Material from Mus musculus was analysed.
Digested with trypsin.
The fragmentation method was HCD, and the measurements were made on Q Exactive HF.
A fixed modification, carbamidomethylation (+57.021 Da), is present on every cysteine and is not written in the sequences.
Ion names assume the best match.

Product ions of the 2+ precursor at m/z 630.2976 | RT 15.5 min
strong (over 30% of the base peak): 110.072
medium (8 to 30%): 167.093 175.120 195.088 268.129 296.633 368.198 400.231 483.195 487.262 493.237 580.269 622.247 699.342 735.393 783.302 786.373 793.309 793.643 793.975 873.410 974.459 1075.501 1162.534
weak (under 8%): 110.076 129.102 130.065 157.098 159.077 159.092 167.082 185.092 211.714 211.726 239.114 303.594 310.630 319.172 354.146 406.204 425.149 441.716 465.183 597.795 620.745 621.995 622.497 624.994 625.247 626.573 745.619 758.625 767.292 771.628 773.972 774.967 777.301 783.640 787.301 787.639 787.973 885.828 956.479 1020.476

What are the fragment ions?
y1 at 175.120; y8 at 873.410; y6 at 699.342; y9 at 974.459; b3-H2O at 268.129; y10 at 1075.501; y4 at 487.262; y11 at 1162.534; y7 at 786.373; b2 at 185.092; a2 at 157.098; b2-H2O at 167.082

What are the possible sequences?
PSTTSSPDQPSR
ID confidence: 99%

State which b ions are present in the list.
b2.

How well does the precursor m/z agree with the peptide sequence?
Calculation gives m/z 630.2968, hence an error of +1.3 ppm.